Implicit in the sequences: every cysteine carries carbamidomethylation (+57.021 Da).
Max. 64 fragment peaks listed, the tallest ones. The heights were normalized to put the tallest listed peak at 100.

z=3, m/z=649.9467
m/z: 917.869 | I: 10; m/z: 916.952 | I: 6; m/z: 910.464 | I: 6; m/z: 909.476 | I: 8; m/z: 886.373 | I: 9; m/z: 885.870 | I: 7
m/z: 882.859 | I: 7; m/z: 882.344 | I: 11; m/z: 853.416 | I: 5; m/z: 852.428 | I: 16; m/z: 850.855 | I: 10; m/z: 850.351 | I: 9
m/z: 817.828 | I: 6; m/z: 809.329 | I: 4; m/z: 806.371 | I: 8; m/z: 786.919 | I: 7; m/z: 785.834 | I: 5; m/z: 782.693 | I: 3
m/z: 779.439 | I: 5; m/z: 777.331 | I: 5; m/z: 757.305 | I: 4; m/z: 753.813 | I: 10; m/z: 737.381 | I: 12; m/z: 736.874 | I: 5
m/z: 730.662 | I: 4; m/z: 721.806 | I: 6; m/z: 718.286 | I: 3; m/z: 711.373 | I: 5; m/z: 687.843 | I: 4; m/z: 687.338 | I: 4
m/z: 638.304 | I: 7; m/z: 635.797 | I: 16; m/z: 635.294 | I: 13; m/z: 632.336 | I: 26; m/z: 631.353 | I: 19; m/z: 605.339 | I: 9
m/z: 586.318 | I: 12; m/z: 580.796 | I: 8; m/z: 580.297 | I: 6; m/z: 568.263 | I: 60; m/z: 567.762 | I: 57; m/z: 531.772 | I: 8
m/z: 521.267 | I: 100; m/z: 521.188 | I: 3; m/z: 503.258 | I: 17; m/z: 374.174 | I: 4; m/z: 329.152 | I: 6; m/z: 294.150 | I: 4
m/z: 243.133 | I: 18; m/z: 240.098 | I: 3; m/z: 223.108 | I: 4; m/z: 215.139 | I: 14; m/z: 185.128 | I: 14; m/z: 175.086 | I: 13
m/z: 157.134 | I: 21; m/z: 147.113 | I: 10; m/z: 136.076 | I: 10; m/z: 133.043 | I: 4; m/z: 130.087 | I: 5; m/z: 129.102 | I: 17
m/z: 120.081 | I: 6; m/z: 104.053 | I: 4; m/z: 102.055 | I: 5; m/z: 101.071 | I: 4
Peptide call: LAEQAERYDDMATCM(ox)K (favoured, 70%); or LAEQAERYDDM(ox)ATCMK (outside chance, 30%)
Explained peaks for the leading candidate:
101.07: immonium Q
102.06: immonium E
104.05: immonium M
129.10: y1-H2O
130.09: y1-NH3
133.04: immonium C(cam)
136.08: immonium Y
147.11: y1
157.13: a2
185.13: b2
294.15: y2
718.29: y11++
721.81: y12-CH4SO++
753.81: y12++
757.31: y6
785.83: y13-CH4SO++
809.33: y13-NH3++
817.83: y13++
850.35: y14-CH4SO++
850.86: y14-CH4SO++ 13C
882.34: y14++
885.87: y15-CH4SO++
886.37: y15-CH4SO++ 13C
917.87: y15++

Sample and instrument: The sample was taken from Homo sapiens. Cleaved with trypsin. Fragmentation mode: HCD.